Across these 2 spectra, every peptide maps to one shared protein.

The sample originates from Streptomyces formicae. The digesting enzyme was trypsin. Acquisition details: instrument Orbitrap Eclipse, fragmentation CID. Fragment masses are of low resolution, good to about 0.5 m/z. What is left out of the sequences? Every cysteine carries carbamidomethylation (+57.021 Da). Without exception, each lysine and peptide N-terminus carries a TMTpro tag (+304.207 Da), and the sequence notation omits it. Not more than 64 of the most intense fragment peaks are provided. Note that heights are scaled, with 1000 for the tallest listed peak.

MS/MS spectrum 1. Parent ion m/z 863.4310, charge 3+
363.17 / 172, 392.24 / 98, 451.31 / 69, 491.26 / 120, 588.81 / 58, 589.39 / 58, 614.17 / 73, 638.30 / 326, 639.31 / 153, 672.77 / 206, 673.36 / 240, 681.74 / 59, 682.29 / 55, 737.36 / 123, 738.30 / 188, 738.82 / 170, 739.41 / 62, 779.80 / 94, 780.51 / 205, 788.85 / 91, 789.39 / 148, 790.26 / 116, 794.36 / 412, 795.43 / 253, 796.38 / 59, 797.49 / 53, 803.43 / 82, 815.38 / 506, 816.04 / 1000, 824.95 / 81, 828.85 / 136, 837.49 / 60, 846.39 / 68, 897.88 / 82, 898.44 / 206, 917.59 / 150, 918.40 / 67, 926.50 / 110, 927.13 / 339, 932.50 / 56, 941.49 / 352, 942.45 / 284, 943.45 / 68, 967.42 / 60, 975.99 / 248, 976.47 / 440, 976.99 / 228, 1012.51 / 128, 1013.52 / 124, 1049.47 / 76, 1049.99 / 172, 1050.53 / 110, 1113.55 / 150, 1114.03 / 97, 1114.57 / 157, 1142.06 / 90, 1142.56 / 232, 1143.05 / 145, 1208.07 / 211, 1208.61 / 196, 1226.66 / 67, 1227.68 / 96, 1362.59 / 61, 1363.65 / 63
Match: SPENGGAGDSSVLTAFGVFQGMR
Match confidence: 0.99
Competing matches: none
Ion assignments:
- y3, 363.17
- b1, 392.24
- y4, 491.26
- b10^2, 588.81
- y5, 638.30
- y5 M+1, 639.31
- b12-18^2, 672.77
- b12^2, 681.74
- y6, 737.36
- b13^2, 738.30
- b14^2, 788.85
- b5, 789.39
- y7, 794.36
- y7 M+1, 795.43
- b15-18^2, 815.38
- b6, 846.39
- b16^2, 898.44
- b17-18^2 or b7, 917.59
- b17^2, 926.50
- y8, 941.49
- b18^2, 976.47
- y9, 1012.51
- b19^2, 1049.99
- y21^2, 1050.53
- y10, 1113.55
- b20^2, 1114.03
- b21^2, 1142.56
- b22^2, 1208.07
- y11-18, 1208.61
- y11, 1226.66
- b12, 1362.59
- b12 M+1, 1363.65

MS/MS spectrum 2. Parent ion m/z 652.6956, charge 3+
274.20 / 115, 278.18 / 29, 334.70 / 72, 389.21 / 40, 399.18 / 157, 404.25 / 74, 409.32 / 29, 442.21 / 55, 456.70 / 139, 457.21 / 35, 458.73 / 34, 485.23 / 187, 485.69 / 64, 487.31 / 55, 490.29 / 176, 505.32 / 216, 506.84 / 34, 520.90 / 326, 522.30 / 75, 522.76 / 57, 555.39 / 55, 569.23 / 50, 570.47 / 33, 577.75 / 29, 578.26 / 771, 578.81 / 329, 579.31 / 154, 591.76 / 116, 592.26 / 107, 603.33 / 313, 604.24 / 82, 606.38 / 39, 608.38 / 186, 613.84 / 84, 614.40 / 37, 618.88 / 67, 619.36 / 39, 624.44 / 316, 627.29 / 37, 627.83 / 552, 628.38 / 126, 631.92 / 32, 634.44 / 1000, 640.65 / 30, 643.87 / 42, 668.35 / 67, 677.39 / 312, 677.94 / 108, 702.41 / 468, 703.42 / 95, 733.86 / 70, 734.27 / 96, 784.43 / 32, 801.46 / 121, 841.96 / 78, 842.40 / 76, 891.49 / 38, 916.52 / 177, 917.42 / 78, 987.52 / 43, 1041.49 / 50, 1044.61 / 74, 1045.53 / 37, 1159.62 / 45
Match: HLLEDGADVVITDVR
Match confidence: 0.99
Competing matches: none
Ion assignments:
- y2, 274.20
- b2^2, 278.18
- b3^2, 334.70
- y3, 389.21
- b4^2, 399.18
- b1, 442.21
- b5^2, 456.70
- y8^2, 458.73
- b6^2 or y9-18^2, 485.23
- y4, 490.29
- b7^2, 520.90
- y10^2, 522.76
- b2, 555.39
- b8^2, 578.26
- y5, 603.33
- y5 M+1, 604.24
- b9-18^2, 618.88
- b9^2, 627.83
- b10^2, 677.39
- y6, 702.41
- y6 M+1, 703.42
- b11^2, 734.27
- y7, 801.46
- b13^2, 841.96
- b14^2, 891.49
- y8, 916.52
- y8 M+1, 917.42
- y9, 987.52
- y10, 1044.61
- y10 M+1, 1045.53
- y11, 1159.62

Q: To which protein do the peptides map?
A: Valine dehydrogenase (KY5_3884, A0A291QB91).

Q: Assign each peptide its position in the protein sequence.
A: SPENGGAGDSSVLTAFGVFQGMR (145-167), HLLEDGADVVITDVR (199-213).

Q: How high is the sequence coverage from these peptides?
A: The sequence coverage is 38 of 359 residues, equal to 11%.